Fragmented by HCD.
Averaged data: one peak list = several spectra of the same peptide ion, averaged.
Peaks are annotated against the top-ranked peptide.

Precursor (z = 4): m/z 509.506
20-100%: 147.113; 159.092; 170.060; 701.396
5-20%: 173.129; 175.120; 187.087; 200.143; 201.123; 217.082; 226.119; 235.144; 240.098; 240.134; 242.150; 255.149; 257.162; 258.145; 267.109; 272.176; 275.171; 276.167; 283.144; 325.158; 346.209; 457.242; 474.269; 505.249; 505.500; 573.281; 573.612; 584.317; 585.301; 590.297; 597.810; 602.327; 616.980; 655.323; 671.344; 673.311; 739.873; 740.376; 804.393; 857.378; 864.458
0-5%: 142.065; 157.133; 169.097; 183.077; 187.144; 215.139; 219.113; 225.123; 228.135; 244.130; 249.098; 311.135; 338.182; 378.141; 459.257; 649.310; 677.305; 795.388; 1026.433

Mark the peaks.
m/z 159.092: Imm-W
m/z 701.396: y_6
m/z 147.113: y_1
m/z 602.327: y_5
m/z 585.301: y_5-NH3
m/z 272.176: a_2
m/z 864.458: y_7
m/z 740.376: y_12 2+ isotope
m/z 616.980: y_15 3+
m/z 346.209: y_3
m/z 671.344: y_11 2+
m/z 474.269: y_4
m/z 258.145: y_2-NH3
m/z 242.150: internal-LQ
m/z 804.393: y_13 2+
m/z 739.873: y_12 2+
m/z 200.143: internal-VQ-CO
m/z 267.109: internal-EH
m/z 597.810: y_10 2+
m/z 457.242: y_4-NH3
m/z 505.500: parent-NH3 4+ isotope
m/z 275.171: y_2
m/z 505.249: parent-NH3 4+
m/z 257.162: y_2-H2O
m/z 1026.433: b_8-NH3
m/z 249.098: internal-EH-H2O
m/z 677.305: b_5-NH3
m/z 795.388: y_13-H2O 2+
m/z 244.130: internal-DK
m/z 228.135: internal-VQ

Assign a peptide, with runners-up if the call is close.
WLQEHFSDKYVQQAQK
Confidence: 99%

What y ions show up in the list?
y1, y2, y3, y4, y5, y6, y7, y10, y11, y12, y13 and y15.

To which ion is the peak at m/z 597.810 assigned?
For m/z 597.810, the assignment is y_10 2+: the last 10 residues (SDKYVQQAQK), charge 2+.

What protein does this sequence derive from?
Ribosomal RNA large subunit methyltransferase E (rlmE, P0C0R7), residues 13 to 28.